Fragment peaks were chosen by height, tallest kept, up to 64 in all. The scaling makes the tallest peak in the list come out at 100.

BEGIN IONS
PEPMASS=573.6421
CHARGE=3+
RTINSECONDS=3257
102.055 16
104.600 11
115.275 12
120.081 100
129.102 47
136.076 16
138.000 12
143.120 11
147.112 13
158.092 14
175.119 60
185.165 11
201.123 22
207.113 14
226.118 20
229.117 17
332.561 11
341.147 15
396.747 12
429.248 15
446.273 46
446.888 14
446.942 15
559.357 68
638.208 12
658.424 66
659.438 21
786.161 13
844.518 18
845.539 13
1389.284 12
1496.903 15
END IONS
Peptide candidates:
#1 PQDKDGSFSVVITGLR (90%)
Mods: none
Error: +2.7 ppm
Explained intensity: 55%
Termini: one end was not made by the enzyme
Order taken from the database: P1-Q2, K4-F8, S9-V10, T13-L15
Ion assignments: 120.08 immonium F, 158.09 y(1)-17, 175.12 y(1), 226.12 b(2), 341.15 b(3), 429.25 y(4)-17, 446.27 y(4), 559.36 y(5), 658.42 y(6), 844.52 y(8)

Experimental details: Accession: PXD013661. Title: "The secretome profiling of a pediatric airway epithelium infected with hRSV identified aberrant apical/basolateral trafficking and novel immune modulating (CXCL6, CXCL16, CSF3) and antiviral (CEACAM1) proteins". The sample analysed here came from Homo sapiens. Sample details: material: well-differentiated pediatric bronchial epithelial cell culture secretome; time: 96 hours post-infection. Peptides were generated by digestion with trypsin. Fragmentation was carried out by HCD, with Q Exactive as the instrument.